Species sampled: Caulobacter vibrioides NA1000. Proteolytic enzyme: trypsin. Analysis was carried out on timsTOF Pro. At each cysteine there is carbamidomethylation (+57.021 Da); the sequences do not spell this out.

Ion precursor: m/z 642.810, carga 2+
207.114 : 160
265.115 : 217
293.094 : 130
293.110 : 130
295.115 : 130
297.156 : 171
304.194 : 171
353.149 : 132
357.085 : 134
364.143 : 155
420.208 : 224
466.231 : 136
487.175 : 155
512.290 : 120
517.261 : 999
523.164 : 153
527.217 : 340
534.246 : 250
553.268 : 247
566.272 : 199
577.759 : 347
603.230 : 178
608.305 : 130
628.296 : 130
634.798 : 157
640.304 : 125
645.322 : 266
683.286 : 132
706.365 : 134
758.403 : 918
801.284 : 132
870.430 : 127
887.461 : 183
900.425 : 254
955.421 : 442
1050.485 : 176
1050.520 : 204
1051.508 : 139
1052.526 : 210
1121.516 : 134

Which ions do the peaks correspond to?
a2	207.11
y4	420.21
y5	517.26
b4	527.22
y6-NH3	628.30
b5	640.30
y6	645.32
y7	758.40
y8-NH3	870.43
y8	887.46
y9	1050.52

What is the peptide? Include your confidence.
YAYEIQPDGTK (confidence 99%)

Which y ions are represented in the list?
y4, y5, y6, y7, y8 and y9.

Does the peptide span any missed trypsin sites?
No site was missed.